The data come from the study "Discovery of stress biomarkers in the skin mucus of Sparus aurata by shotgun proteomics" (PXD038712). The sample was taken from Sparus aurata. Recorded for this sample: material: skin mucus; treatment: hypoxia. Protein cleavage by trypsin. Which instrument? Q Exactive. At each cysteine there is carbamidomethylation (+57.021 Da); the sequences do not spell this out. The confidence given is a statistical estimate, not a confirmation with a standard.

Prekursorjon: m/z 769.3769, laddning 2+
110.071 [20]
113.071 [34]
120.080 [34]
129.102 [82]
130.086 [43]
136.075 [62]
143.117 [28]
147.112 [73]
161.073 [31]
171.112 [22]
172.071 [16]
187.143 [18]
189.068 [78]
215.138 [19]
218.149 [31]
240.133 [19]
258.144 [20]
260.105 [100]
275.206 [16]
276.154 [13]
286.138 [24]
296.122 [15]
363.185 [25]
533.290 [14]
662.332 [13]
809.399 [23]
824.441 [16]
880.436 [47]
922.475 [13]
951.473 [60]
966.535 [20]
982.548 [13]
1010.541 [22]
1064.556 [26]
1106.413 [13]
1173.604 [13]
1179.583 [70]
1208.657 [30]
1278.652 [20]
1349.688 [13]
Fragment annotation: 147.11 (y1) | 275.21 (y2) | 533.29 (y4) | 662.33 (y5) | 809.40 (y6) | 880.44 (y7) | 951.47 (y8) | 1064.56 (y9) | 1179.58 (y10) | 1278.65 (y11) | 1349.69 (y12) | 189.07 (b2) | 260.11 (b3) | 129.10 (y1-H2O) | 130.09 (y1-NH3) | 161.07 (a2) | 143.12 (int(AV-CO)) | 171.11 (int(AV)) | 240.13 (int(EK-H2O)) | 258.14 (int(EK)) | 286.14 (int(AVD)) | 120.08 (immonium F)
First choice: GMAVDLAAFEEEKK
Match confidence: 0.90
Mods: none
Calculated monoisotopic mass: 1536.7494 Da
Precursor mass error: -6.6 ppm
Matched intensity: 68%
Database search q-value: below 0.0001
From protein: Alanine--tRNA ligase (AARS, A0A671VHR4)
Residues: 441-454
Protein's organism: Sparus aurata
Precursor neutral mass: 1536.739 Da
Order taken from the database: G1-M2